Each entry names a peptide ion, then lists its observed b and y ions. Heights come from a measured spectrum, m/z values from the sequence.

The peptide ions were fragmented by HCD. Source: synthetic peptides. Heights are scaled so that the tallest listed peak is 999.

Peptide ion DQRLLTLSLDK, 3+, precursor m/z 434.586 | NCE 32
147.11 | 290 = y1
200.60 | 110 = b3(2+)
231.63 | 20 = y4(2+)
244.09 | 50 = b2
257.14 | 40 = b4(2+)
262.14 | 699 = y2
288.17 | 20 = y5(2+)
313.68 | 10 = b5(2+)
364.21 | 40 = b6(2+)
375.22 | 260 = y3
400.19 | 569 = b3
462.26 | 999 = y4
464.27 | 30 = b8(2+)
513.28 | 589 = b4
529.83 | 70 = y9(2+)
575.34 | 400 = y5
593.86 | 10 = y10(2+)
626.36 | 300 = b5
676.39 | 360 = y6
727.41 | 200 = b6
789.47 | 20 = y7
840.49 | 20 = b7

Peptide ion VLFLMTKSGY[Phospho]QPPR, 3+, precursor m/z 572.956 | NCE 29
175.12 | 30 = y1
213.16 | 260 = b2
272.17 | 20 = y2
360.23 | 60 = b3
369.22 | 140 = y3
497.28 | 10 = y4
506.73 | 70 = y8(2+)
557.26 | 170 = y9(2+)
622.78 | 430 = y10(2+)
679.32 | 340 = y11(2+)
740.31 | 10 = y5
752.85 | 999 = y12(2+)
797.33 | 60 = y6
809.40 | 150 = y13(2+)
884.37 | 230 = y7
1012.46 | 60 = y8
1113.51 | 40 = y9
1244.55 | 20 = y10

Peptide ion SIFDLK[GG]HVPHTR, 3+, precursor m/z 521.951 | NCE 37
175.12 | 110 = y1
201.12 | 130 = b2
255.64 | 40 = y4(2+)
276.17 | 40 = y2
373.71 | 30 = y6(2+)
413.23 | 60 = y3
494.78 | 80 = y7(2+)
510.28 | 999 = y4
551.32 | 80 = y8(2+)
608.83 | 90 = y9(2+)
609.35 | 290 = y5
682.37 | 190 = y10(2+)
746.41 | 440 = y6
988.54 | 60 = y7

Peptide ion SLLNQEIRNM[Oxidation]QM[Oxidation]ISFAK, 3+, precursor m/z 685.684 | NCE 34
147.11 | 340 = y1
183.11 | 110 = y3(2+)
201.12 | 999 = b2
218.15 | 280 = y2
314.21 | 90 = b3
365.22 | 170 = y3
452.25 | 270 = y4
565.33 | 100 = y5
629.31 | 90 = y10(2+)
685.85 | 350 = y11(2+)
712.37 | 40 = y6
750.37 | 210 = y12(2+)
814.40 | 90 = y13(2+)
840.43 | 180 = y7
871.42 | 220 = y14(2+)
919.45 | 50 = b15(2+)
927.96 | 100 = y15(2+)
1101.51 | 30 = y9

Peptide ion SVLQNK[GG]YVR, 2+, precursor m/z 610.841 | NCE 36
175.12 | 350 = y1
187.11 | 529 = b2
274.19 | 180 = y2
300.19 | 80 = b3
340.20 | 20 = y4(2+)
437.25 | 250 = y3
517.79 | 40 = y7(2+)
679.39 | 270 = y4
793.43 | 999 = y5
921.49 | 979 = y6
1034.57 | 969 = y7

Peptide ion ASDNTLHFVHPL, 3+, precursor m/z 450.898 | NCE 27
132.10 | 80 = y1
159.08 | 200 = b2
229.15 | 999 = y2
366.21 | 100 = y3
375.21 | 70 = y6(2+)
431.75 | 50 = y7(2+)
465.28 | 40 = y4
482.27 | 80 = y8(2+)
539.30 | 220 = y9(2+)
561.77 | 10 = b10(2+)
596.81 | 539 = y10(2+)
612.35 | 160 = y5
640.33 | 849 = y11(2+)
749.41 | 210 = y6
862.49 | 60 = y7
963.54 | 10 = y8
985.47 | 20 = b9

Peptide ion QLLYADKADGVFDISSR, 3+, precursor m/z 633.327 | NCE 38
175.12 | 410 = y1
242.15 | 210 = b2
262.15 | 80 = y2
289.15 | 20 = y5(2+)
349.18 | 310 = y3
355.23 | 100 = b3
462.27 | 999 = y4
577.29 | 470 = y5
597.81 | 70 = y11(2+)
655.32 | 30 = y12(2+)
690.84 | 40 = y13(2+)
724.36 | 719 = y6
823.43 | 70 = y7
862.43 | 30 = b16(2+)
880.45 | 569 = y8
995.48 | 360 = y9
1066.52 | 410 = y10
1194.61 | 70 = y11
1309.64 | 30 = y12
1380.68 | 50 = y13

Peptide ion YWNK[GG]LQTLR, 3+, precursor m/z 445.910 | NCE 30
175.12 | 220 = y1
195.13 | 10 = y3(2+)
259.16 | 10 = y4(2+)
288.20 | 140 = y2
350.15 | 270 = b2
353.67 | 40 = b4(2+)
389.25 | 689 = y3
436.77 | 70 = y6(2+)
464.19 | 100 = b3
493.79 | 40 = y7(2+)
517.31 | 999 = y4
586.83 | 30 = y8(2+)
630.39 | 370 = y5
706.33 | 110 = b4
819.41 | 50 = b5
872.53 | 60 = y6
986.57 | 30 = y7

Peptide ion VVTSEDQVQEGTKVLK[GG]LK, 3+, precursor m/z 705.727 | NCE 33
147.11 | 170 = y1
199.14 | 639 = b2
260.20 | 210 = y2
300.19 | 100 = b3
502.33 | 230 = y3
615.42 | 260 = y4
629.38 | 120 = y10(2+)
678.91 | 220 = y11(2+)
714.49 | 150 = y5
742.94 | 230 = y12(2+)
800.46 | 390 = y13(2+)
842.58 | 70 = y6
864.98 | 260 = y14(2+)
908.49 | 410 = y15(2+)
943.63 | 90 = y7
959.02 | 999 = y16(2+)
1000.65 | 330 = y8
1008.55 | 90 = y17(2+)
1129.69 | 260 = y9
1257.75 | 380 = y10
1356.82 | 180 = y11

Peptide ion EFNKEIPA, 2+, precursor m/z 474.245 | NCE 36
187.11 | 999 = y2
277.12 | 30 = b2
391.16 | 20 = b3
519.26 | 50 = b4
648.30 | 100 = b5
761.38 | 30 = b6

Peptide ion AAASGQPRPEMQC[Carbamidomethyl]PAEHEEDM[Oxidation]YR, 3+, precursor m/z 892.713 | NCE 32
143.08 | 999 = b2
175.12 | 264 = y1
214.12 | 444 = b3
301.15 | 222 = b4
338.18 | 97 = y2
358.17 | 83 = b5
485.22 | 402 = y3
486.23 | 305 = b6
498.20 | 500 = y7(2+)
562.72 | 83 = y8(2+)
600.24 | 166 = y4
612.79 | 97 = b12(2+)
646.76 | 666 = y10(2+)
692.81 | 166 = b13(2+)
726.78 | 222 = y11(2+)
729.29 | 264 = y5
739.38 | 319 = b8
841.37 | 97 = b16(2+)
858.33 | 527 = y6
909.90 | 180 = b17(2+)
965.48 | 305 = b10
969.38 | 55 = y15(2+)
974.43 | 125 = b18(2+)
995.39 | 597 = y7
1038.95 | 42 = b19(2+)
1095.95 | 305 = y17(2+)
1096.46 | 638 = b20(2+)
1124.43 | 236 = y8
1195.47 | 153 = y9
1224.58 | 638 = b12
1232.01 | 194 = y20(2+)
1267.53 | 194 = y21(2+)
1292.52 | 541 = y10
1384.61 | 513 = b13
1452.55 | 69 = y11
1552.70 | 97 = b15
1681.74 | 278 = b16

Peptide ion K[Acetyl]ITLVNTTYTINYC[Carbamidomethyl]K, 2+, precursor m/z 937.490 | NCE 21
284.20 | 410 = b2
307.14 | 130 = y2
385.24 | 300 = b3
470.21 | 90 = y3
498.33 | 230 = b4
584.25 | 300 = y4
597.40 | 440 = b5
697.33 | 70 = y5
711.44 | 90 = b6
795.90 | 100 = y13(2+)
798.38 | 190 = y6
812.49 | 70 = b7
913.54 | 50 = b8
961.44 | 190 = y7
1062.49 | 190 = y8
1076.60 | 40 = b9
1163.54 | 230 = y9
1177.65 | 30 = b10
1277.58 | 999 = y10
1290.73 | 40 = b11
1376.65 | 410 = y11
1404.77 | 40 = b12
1489.74 | 200 = y12
1567.84 | 30 = b13
1590.78 | 529 = y13
1703.87 | 10 = y14
1727.87 | 20 = b14

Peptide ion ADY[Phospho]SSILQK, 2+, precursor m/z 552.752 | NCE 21
147.11 | 410 = y1
187.07 | 549 = b2
275.17 | 370 = y2
388.26 | 639 = y3
430.10 | 549 = b3
459.72 | 90 = y7(2+)
501.34 | 180 = y4
517.13 | 210 = b4
517.23 | 999 = y8(2+)
588.37 | 390 = y5
604.17 | 90 = b5
675.40 | 639 = y6
717.25 | 180 = b6
830.33 | 170 = b7
918.43 | 909 = y7
958.39 | 210 = b8
1033.46 | 120 = y8

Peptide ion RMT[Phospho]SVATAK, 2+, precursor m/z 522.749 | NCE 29
147.11 | 999 = y1
218.15 | 709 = y2
288.15 | 280 = b2
319.20 | 440 = y3
363.65 | 50 = b6(2+)
390.23 | 310 = y4
414.18 | 80 = b7(2+)
469.16 | 190 = b3
556.19 | 50 = b4
576.34 | 749 = y6
655.26 | 260 = b5
726.30 | 559 = b6
827.35 | 110 = b7
898.39 | 250 = b8